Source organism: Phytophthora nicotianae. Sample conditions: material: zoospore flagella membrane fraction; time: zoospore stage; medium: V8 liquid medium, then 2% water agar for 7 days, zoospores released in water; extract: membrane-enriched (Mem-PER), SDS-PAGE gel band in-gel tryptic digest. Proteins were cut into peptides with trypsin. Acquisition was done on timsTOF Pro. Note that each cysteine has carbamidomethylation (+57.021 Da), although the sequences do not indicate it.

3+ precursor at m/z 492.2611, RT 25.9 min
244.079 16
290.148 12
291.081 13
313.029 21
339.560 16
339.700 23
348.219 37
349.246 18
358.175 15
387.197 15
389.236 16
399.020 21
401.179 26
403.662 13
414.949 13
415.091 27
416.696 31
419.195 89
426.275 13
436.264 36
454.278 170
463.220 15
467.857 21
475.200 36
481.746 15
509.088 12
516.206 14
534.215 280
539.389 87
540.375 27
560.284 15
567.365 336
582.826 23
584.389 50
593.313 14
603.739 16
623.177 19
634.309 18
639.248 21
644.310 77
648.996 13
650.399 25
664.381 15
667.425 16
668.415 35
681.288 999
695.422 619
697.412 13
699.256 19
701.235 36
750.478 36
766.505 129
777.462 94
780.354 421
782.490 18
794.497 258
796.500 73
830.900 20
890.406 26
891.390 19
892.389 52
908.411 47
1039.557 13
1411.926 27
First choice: RPLSLQVFDEDR (0.99)
Modifications: none
Chemical formula: C64H103N19O21
Share of listed intensity explained: 75%
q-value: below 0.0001
Order not shown by the fragments: R1-S4, D11-R12
Peak annotations: 681.288 [y5] | 695.422 [b6] | 780.354 [y6] | 567.365 [b5] | 534.215 [y4] | 794.497 [b7] | 454.278 [b4] | 777.462 [b7-NH3] | 419.195 [y3] | 908.411 [y7] | 348.219 [b6++] | 436.264 [b4-H2O] | 401.179 [y3-H2O] | 890.406 [y7-H2O] | 339.700 [b6-NH3++] | 891.390 [y7-NH3] | 667.425 [a6] | 389.236 [b7-NH3++] | 516.206 [y4-H2O] | 593.313 [b10++] | 1039.557 [b9-NH3] | 290.148 [y2]